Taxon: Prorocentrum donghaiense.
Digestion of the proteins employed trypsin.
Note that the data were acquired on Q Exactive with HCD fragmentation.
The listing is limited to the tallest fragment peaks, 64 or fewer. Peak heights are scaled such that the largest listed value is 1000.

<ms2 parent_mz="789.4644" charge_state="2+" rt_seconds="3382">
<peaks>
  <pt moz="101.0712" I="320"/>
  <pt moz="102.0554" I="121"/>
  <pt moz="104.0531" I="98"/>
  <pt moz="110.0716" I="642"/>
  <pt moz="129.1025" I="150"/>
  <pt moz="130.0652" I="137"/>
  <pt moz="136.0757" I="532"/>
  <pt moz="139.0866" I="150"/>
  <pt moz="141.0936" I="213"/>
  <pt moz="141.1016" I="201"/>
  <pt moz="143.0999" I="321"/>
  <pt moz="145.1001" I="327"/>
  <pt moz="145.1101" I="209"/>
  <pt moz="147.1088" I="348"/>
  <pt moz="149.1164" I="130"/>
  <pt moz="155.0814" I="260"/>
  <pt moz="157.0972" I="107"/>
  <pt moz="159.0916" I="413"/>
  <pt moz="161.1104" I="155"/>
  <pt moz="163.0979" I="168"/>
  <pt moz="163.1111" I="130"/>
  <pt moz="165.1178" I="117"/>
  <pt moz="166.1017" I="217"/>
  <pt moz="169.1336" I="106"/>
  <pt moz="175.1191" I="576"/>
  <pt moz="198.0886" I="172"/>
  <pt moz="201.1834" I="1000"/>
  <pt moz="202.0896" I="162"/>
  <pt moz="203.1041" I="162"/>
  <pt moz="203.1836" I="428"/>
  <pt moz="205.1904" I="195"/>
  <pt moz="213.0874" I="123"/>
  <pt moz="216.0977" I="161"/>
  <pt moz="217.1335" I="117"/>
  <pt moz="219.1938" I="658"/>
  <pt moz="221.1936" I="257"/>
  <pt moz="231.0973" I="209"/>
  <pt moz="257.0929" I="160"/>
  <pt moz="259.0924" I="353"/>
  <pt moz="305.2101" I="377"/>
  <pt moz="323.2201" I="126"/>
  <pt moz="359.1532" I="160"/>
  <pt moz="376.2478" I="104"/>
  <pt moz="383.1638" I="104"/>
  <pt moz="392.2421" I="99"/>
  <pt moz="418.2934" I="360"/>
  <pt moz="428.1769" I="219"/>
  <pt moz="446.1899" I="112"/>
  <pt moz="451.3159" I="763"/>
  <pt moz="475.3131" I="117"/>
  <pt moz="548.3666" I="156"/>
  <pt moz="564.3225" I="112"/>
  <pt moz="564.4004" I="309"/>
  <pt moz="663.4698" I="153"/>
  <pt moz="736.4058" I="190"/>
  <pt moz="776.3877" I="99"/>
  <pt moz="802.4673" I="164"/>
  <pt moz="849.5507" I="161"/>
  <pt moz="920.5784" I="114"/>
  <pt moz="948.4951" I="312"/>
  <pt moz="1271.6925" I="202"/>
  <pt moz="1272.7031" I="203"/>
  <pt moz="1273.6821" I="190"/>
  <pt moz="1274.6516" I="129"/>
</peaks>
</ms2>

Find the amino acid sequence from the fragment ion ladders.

The precursor m/z of 789.4644 at charge 2+ translates to a neutral mass of 1576.914 Da.

y ladder from the C-terminus, baseline water + proton = 19.018:
y1 451.3159: +432.2981 = K(+304.21)
y2 564.4004: +113.0845 = L/I
y3 663.4698: +99.0694 = V
y4 849.5507: +186.0809 = W
y5 920.5784: +71.0277 = A
The last y ion falls 657.34 short of MH+, which corresponds to residues not identified by this step

b series, reading in from the N-terminus, initial value a proton (1.007):
b2 231.0973: +230.0900 = possibly E + T, or M + V
b3 359.1532: +128.0559 = Q
b4 446.1899: +87.0367 = S

b 446.1899 plus y 920.5784 differs from the neutral mass plus two protons by 212.16 = possibly L/I + V

These steps get as far as {230.0900}QS{212.16}AWVLK[iTRAQ8plex], leaving the gaps open. Any L could be I.

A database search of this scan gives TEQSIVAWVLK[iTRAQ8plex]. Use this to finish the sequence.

230.0900 = TE (calculated 230.090)
212.16 = IV (calculated 212.152)
Whole peptide: calculated 1576.913 Da, measured 1576.914.

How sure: 99%
Identified fragments: 101.0712 immonium Q, 102.0554 immonium E, 159.0916 immonium W, 203.1041 a2, 213.0874 b2-H2O, 231.0973 b2, 305.2101 cleaved tag, 359.1532 b3, 428.1769 b4-H2O, 446.1899 b4, 451.3159 y1, 564.4004 y2, 663.4698 y3, 849.5507 y4, 920.5784 y5